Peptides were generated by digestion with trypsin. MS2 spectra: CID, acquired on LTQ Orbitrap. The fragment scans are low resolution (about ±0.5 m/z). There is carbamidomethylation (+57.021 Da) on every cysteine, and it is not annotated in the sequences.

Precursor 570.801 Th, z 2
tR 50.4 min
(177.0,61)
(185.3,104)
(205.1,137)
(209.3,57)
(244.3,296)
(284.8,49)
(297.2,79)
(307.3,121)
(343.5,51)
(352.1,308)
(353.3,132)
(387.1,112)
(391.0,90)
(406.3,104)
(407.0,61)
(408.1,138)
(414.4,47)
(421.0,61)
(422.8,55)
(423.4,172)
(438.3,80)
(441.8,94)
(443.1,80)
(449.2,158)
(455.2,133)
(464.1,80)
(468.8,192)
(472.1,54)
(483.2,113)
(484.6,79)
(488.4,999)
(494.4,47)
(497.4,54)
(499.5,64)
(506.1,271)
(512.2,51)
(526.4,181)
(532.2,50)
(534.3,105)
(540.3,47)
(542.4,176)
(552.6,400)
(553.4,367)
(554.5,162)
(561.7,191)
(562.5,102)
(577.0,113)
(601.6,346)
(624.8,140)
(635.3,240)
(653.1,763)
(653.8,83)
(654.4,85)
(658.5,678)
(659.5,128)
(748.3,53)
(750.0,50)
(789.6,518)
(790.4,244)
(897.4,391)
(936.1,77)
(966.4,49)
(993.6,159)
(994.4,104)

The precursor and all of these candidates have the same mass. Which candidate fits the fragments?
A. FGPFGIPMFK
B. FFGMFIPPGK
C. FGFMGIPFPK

Pick C, FGFMGIPFPK.

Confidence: 0.99
Peak identities:
a2+: 177.0
b2+: 205.1
y2+: 244.3
b3+: 352.1
a4+: 455.2
y8++: 468.8
b4+: 483.2
y4+: 488.4
y9++: 497.4
a5+: 512.2
b5+: 540.3
prec-H2O++: 561.7
y5+: 601.6
b6-H2O+: 635.3
y6+: 658.5
y6+ 13C: 659.5
y7+: 789.6
y7+ 13C: 790.4
b8+: 897.4
y9+: 993.6